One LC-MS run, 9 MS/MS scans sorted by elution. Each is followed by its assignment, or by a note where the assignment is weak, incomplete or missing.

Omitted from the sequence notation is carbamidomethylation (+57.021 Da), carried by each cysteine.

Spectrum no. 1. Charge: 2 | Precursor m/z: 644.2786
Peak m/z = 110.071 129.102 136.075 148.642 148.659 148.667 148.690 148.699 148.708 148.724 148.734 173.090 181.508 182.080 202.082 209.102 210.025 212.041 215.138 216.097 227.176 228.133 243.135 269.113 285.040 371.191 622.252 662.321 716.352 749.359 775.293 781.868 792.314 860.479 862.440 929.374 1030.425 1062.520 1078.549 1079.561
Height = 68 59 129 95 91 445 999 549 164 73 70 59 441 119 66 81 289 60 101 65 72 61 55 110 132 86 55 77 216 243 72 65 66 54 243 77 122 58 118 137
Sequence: NEQDAYAINSY
Confidence: more likely than not, 70%
Fragment matches: 136.075 immonium Y; 182.080 y1; 216.097 a2; 269.113 y2; 775.293 b7-NH3; 792.314 b7

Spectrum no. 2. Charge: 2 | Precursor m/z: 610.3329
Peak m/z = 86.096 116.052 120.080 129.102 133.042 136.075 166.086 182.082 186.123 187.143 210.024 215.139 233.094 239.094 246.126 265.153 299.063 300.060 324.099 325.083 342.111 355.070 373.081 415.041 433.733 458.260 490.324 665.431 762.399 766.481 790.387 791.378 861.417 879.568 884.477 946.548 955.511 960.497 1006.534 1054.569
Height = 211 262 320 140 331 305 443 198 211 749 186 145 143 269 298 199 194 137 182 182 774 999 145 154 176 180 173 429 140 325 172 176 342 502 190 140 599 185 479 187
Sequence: TKDLPVTEAVF
Confidence: more likely than not, 65%
Fragment matches: 86.096 immonium L/I; 120.080 immonium F; 166.086 y1; 265.153 y2; 433.733 b8-H2O^2; 458.260 b4; 762.399 y7; 884.477 b8; 955.511 b9; 1054.569 b10

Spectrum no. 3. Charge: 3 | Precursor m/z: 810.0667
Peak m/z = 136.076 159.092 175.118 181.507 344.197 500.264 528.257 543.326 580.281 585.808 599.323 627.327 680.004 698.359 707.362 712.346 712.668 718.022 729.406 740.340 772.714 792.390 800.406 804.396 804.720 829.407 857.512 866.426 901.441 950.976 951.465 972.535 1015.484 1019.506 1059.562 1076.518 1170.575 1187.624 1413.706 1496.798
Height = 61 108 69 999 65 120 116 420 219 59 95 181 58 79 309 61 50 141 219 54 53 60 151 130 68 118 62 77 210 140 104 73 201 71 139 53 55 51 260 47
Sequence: LYNHVAMWPEQSDKWPTAVR
Confidence: almost certain, 99%
Modifications: none | Peptide ends: one end was not made by the enzyme | Residues the ladder does not order: L1-Y2, P9-E10, P16-V19
Fragment matches: 136.076 immonium Y; 159.092 immonium W; 175.118 y1; 500.264 a4; 528.257 b4; 543.326 y5; 585.808 y10-NH3^2; 627.327 b5; 680.004 y17^3; 698.359 b6; 707.362 y12^2; 718.022 y18^3; 729.406 y6; 800.406 y13^2; 804.396 p-NH3^3; 829.407 b7; 857.512 y7; 901.441 y15^2; 950.976 y16^2; 972.535 y8; 1015.484 b8; 1019.506 y17^2; 1059.562 y9; 1076.518 y18^2; 1187.624 y10; 1413.706 y12

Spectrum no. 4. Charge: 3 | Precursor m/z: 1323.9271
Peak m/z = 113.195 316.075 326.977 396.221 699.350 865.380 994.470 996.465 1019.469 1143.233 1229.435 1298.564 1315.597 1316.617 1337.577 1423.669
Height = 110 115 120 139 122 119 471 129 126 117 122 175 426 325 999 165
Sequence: VRQM[Oxidation]FQEADTDEN[Deamidated]QGTLTFEEFCVFYKMMSLR as its M+2 isotope
Confidence: less likely, 30%
Competing matches: VRQM[Oxidation]FQEADTDENQ[Deamidated]GTLTFEEFCVFYKMMSLR as its M+2 isotope [less likely, 10%]; VRQM[Oxidation]FQEADTDENQGTLTFEEFCVFYKMMSLR as its M+3 isotope [less likely, 5%]
Fragment matches for the leading candidate: 994.470 y15^2; 1316.617 y10-H2O; 1337.577 b11

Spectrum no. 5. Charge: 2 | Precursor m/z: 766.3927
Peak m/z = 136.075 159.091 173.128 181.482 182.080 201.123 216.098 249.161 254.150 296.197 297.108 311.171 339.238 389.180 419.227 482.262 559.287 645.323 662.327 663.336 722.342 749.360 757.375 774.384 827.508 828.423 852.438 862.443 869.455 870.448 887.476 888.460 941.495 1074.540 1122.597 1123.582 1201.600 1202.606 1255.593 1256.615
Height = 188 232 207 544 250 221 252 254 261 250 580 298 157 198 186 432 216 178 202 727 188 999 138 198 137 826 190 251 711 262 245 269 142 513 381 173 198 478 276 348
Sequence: IGPYQPNVPVGIDY
Confidence: highly likely, 90%
Modifications: none | Peptide ends: one end was not made by the enzyme | Residues the ladder does not order: I1-Q5, P6-V8, P9-G11
Fragment matches: 136.075 immonium Y; 182.080 y1; 254.150 int. PVG; 296.197 int. VPV; 297.108 y2; 311.171 int. PNV; 389.180 int. PYQ; 482.262 int. PVGID; 559.287 b5; 645.323 y6-H2O; 663.336 y6; 869.455 b8; 1122.597 b11

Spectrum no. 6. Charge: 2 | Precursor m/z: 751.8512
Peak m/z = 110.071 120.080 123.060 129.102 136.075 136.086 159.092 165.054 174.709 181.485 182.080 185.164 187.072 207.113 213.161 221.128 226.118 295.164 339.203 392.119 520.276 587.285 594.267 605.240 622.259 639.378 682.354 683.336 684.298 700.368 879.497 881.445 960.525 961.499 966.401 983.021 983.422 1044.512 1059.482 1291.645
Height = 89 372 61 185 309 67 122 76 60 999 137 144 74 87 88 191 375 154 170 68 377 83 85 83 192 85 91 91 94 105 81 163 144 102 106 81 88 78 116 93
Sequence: AYSNWPTYPQLY
Confidence: highly likely, 90%
Modifications: none | Peptide ends: one end was not made by the enzyme | Residues the ladder does not order: A1-W5, P6-T7, P9-Q10
Fragment matches: 136.075 immonium Y; 159.092 immonium W; 182.080 y1; 207.113 a2; 295.164 y2; 339.203 int. PQL; 520.276 y4; 594.267 a5; 622.259 b5; 683.336 y5; 700.368 int. PTYPQL; 881.445 y7; 966.401 b8-NH3; 983.422 b8

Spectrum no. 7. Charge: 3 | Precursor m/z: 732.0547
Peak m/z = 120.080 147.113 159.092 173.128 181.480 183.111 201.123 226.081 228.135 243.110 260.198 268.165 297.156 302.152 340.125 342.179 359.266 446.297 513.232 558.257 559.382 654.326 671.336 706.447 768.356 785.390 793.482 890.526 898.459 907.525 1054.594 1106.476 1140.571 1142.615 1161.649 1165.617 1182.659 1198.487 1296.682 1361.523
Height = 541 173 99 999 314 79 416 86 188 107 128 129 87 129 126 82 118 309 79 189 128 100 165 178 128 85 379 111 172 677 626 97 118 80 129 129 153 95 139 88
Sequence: SIENNLNLNQFNSFISVIK
Confidence: almost certain, 99%
Modifications: none | Peptide ends: one end was not made by the enzyme | Residues the ladder does not order: S1-I2, E3-N5
Fragment matches: 120.080 immonium F; 147.113 y1; 173.128 a2; 183.111 b2-H2O; 201.123 b2; 228.135 int. NL; 243.110 int. NQ; 260.198 y2; 342.179 int. NNL; 359.266 y3; 446.297 y4; 558.257 b5; 559.382 y5; 671.336 b6; 706.447 y6; 768.356 b7-NH3; 785.390 b7; 793.482 y7; 898.459 b8; 907.525 y8; 1054.594 y9; 1140.571 b10; 1165.617 y10-NH3; 1182.659 y10; 1296.682 y11

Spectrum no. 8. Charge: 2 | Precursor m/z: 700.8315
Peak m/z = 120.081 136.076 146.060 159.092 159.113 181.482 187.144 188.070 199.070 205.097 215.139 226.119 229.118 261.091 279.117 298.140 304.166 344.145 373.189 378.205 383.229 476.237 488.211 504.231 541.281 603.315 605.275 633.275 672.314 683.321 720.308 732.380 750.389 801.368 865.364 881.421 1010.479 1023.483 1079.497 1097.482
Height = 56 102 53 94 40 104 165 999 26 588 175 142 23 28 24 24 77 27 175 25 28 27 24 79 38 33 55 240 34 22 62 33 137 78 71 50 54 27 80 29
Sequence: TLYPQFMESVW
Confidence: almost certain, 99%
Modifications: none | Peptide ends: one end was not made by the enzyme | Residues the ladder does not order: T1-L2, P4-Q5
Fragment matches: 120.081 immonium F; 136.076 immonium Y; 159.092 immonium W; 187.144 a2; 205.097 y1; 215.139 b2; 226.119 int. PQ; 261.091 int. ME; 279.117 int. FM; 304.166 y2; 373.189 y3-H2O; 378.205 b3; 504.231 int. PQFM; 603.315 b5; 633.275 y5-H2O; 720.308 int. PQFMES; 732.380 b6-H2O; 750.389 b6; 881.421 b7; 1010.479 b8; 1079.497 b9-H2O; 1097.482 b9

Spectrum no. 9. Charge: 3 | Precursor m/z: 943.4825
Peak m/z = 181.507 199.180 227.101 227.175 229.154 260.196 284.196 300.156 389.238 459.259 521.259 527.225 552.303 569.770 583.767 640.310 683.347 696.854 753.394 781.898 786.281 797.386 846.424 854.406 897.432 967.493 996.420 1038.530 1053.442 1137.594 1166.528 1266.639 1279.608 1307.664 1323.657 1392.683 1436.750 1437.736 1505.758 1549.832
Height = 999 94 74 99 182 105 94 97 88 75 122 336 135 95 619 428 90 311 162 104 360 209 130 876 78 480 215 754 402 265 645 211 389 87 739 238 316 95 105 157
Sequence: CHTSQGDPIGLILLGEVALGNMYELK
Confidence: almost certain, 99%
Modifications: only the fixed ones | Peptide ends: one end was not made by the enzyme | Residues the ladder does not order: C1-D7, P8-I9, L25-K26
Fragment matches: 199.180 int. LI-CO; 227.175 int. LI; 260.196 y2; 284.196 int. IGL; 300.156 int. LGE; 389.238 y3; 527.225 b10^2; 552.303 y4; 583.767 b11^2; 640.310 b12^2; 683.347 y5; 696.854 b13^2; 753.394 b14^2; 781.898 b15^2; 786.281 b7; 797.386 y6; 846.424 b16^2; 854.406 y7; 967.493 y8; 996.420 b9; 1038.530 y9; 1053.442 b10; 1137.594 y10; 1166.528 b11; 1266.639 y11; 1279.608 b12; 1323.657 y12; 1392.683 b13; 1436.750 y13; 1549.832 y14

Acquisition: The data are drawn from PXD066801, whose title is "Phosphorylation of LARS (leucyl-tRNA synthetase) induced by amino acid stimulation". This sample is of Homo sapiens origin. The sample: strain: HEK293T; material: cells; genotype: overexpression of FLAG-tagged LARS; extract: anti-FLAG affinity purification, in-gel digest of LARS band. Protease used: trypsin. The instrument used was Orbitrap Eclipse.